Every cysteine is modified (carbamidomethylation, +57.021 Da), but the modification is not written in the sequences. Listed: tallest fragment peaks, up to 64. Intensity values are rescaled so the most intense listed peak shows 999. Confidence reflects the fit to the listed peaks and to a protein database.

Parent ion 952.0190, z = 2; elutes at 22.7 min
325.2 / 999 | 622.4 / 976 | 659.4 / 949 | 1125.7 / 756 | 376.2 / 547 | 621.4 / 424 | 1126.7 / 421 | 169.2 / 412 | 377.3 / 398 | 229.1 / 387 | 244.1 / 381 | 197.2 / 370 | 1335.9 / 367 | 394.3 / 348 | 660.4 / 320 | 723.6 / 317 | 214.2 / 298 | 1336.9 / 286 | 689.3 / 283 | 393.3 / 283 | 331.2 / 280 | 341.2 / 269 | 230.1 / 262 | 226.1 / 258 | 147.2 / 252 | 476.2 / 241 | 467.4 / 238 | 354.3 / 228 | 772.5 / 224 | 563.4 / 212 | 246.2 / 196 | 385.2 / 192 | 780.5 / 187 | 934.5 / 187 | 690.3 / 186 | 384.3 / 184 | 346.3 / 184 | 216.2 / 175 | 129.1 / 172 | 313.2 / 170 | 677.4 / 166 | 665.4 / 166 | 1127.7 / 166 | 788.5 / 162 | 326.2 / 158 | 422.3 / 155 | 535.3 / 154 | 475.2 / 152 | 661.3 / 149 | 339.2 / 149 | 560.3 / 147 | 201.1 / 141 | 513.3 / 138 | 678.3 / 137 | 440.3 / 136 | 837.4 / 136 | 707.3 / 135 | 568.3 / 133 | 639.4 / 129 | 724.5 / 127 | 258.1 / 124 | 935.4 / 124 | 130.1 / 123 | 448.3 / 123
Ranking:
1. NEPVQPIPQKLPTDAQK - 0.99
Calculated monoisotopic mass: 1902.0211 Da | Precursor error: +1.2 ppm | Intensity explained: 35% | Cleavages seen: 10 of 16 | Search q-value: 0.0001
Peak annotations:
147.2	y1
346.3	y3
659.4	y6
772.5	y7
1125.7	y10
563.4	y10^2
1335.9	y12
244.1	b2
341.2	b3
440.3	b4
568.3	b5
665.4	b6
129.1	y1-H2O
258.1	y2-NH3
226.1	b2-H2O
422.3	b4-H2O
216.2	a2
313.2	a3
660.4	y6 13C
1126.7	y10 13C
1336.9	y12 13C

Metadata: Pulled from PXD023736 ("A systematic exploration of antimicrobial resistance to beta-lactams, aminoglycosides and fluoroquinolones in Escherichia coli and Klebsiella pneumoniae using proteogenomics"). The biological material was derived from Escherichia coli. Experimental condition: material: cell pellet; medium: Mueller-Hinton II broth; time: overnight culture. Protease: trypsin. The instrument was Orbitrap Fusion Lumos, and the fragmentation method was HCD. Fragments were measured at unit resolution, so match them within 0.5 m/z.